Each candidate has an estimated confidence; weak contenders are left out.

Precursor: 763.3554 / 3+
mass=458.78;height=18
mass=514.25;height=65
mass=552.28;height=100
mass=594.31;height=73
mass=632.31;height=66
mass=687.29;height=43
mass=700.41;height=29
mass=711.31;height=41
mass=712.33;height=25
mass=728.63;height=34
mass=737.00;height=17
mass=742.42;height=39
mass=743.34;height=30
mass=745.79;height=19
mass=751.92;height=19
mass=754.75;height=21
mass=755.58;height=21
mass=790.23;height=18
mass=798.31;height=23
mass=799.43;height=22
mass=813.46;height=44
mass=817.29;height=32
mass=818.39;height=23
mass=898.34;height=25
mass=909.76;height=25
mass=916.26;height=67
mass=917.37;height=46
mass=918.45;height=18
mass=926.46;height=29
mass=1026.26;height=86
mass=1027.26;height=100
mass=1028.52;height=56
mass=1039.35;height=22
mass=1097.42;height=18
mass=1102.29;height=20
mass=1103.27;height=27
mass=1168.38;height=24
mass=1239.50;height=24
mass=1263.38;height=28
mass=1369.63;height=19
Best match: [+229.1629]-VQC[+57.0215]AEVWC[+57.0215]PMSPEFYR
Estimated probability: 0.90
PTMs: a TMT 6/10/11-plex tag on the N-terminus, carbamidomethylation on C3 and carbamidomethylation on C8
Share of listed intensity explained: 30%
Cleavages seen: 6 of 15
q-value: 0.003
Species: Homo sapiens
Observed mass: 2287.044 Da
Order taken from the database: V1-E5, P9-M10, P12-R16
Identified fragments: 711.31 (y5), 798.31 (y6), 1026.26 (y8), 687.29 (y10²⁺), 817.29 (b5), 458.78 (b6²⁺), 1102.29 (b7), 745.79 (b10²⁺), 1168.38 (y9-H2O), 898.34 (b6-H2O), 737.00 (b10-H2O²⁺), 916.26 (b6 or y14²⁺), 712.33 (y5 13C)

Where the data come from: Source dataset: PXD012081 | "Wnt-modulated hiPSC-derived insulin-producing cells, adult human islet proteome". The sample was sourced from Homo sapiens. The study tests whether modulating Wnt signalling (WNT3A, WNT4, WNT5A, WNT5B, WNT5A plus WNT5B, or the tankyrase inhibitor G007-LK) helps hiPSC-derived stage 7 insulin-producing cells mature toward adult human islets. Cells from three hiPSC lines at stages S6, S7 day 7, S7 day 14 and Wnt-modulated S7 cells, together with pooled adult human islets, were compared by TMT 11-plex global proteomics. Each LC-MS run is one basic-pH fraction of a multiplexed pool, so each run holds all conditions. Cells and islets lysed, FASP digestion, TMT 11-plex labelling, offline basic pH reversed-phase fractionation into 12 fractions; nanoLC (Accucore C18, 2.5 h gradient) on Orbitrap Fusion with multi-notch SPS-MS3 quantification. Sample conditions: run type: fraction series; material: hiPSC-derived pancreatic endocrine cells and adult pancreatic islets (mixed in TMT pool); extract: basic pH reversed-phase peptide fraction. Digestion of the proteins employed trypsin. Fragmentation by CID; spectra measured on Orbitrap Fusion. Expect fragment mass errors of up to 0.5 m/z.